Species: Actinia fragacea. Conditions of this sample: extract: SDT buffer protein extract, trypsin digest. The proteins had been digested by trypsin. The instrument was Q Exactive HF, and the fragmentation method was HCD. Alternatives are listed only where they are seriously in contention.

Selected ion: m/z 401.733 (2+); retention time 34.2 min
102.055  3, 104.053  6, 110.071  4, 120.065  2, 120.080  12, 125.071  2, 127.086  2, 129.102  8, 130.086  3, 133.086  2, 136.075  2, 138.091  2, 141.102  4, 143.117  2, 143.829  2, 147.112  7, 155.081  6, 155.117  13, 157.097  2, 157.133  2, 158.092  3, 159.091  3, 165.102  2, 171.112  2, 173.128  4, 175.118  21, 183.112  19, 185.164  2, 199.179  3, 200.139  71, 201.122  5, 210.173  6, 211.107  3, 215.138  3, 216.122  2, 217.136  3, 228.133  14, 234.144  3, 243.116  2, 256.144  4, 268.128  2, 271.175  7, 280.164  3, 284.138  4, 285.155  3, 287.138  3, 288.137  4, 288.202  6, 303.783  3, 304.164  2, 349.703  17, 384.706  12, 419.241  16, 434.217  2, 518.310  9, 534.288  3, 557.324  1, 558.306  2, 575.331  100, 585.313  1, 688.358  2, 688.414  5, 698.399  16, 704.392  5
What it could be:
- NLGVMLR 99%
Elemental formula: C34H63N11O9S
Precursor neutral mass: 801.451 Da
Peak assignments: 175.118: y1; 288.202: y2; 419.241: y3; 518.310: y4; 575.331: y5; 688.414: y6; 228.133: b2; 285.155: b3; 158.092: y1-NH3; 271.175: y2-NH3; 558.306: y5-NH3; 211.107: b2-NH3; 268.128: b3-NH3; 200.139: a2; 129.102: internal GV-CO; 143.117: internal LG-CO; 157.097: internal GV; 171.112: internal LG; 288.137: internal GVM; 104.053: imm(M)